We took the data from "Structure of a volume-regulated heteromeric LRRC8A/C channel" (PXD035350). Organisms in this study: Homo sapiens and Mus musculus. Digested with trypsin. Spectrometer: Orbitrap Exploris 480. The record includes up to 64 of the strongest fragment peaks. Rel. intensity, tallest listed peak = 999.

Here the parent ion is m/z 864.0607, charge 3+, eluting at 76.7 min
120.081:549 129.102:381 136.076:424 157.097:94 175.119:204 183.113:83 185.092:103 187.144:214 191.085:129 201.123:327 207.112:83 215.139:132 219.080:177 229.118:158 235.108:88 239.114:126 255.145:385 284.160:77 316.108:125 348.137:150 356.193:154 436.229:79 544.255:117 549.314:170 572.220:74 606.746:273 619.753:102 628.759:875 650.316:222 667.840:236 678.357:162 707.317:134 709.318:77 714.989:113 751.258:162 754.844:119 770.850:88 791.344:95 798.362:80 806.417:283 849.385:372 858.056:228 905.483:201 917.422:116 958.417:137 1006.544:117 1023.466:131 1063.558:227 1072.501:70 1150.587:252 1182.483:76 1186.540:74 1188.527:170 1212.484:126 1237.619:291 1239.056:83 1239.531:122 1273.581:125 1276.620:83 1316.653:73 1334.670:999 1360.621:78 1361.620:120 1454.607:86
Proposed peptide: ITSENPDEGFKPSSGTVQELNFR plus a calcium ion in place of two protons (+37.947 Da), site not determined
ID confidence: 0.90
Not ruled out: none close
Observed mass: 2589.160 Da
Annotated peaks: y1 = 175.119 | y3 = 436.229 | y4 = 549.314 | y5 = 678.357 | y6 = 806.417 | y7 = 905.483 | y9 = 1063.558 | y10 = 1150.587 | y11 = 1237.619 | y12 = 1334.670 | y12²⁺ = 667.840 | y16²⁺ = 917.422 | y18²⁺ = 1023.466 | y21²⁺ = 1188.527 | y22²⁺ = 1239.056 | b2 = 215.139 | b11²⁺ = 628.759 | y12-H2O = 1316.653 | b3-H2O = 284.160 | b11-H2O²⁺ = 619.753 | a2 = 187.144 | p-H2O³⁺ = 858.056 | internal-PS-CO = 157.097 | internal-TV-H2O = 183.113 | internal-PS = 185.092 | internal-TV = 201.123 | immonium F = 120.081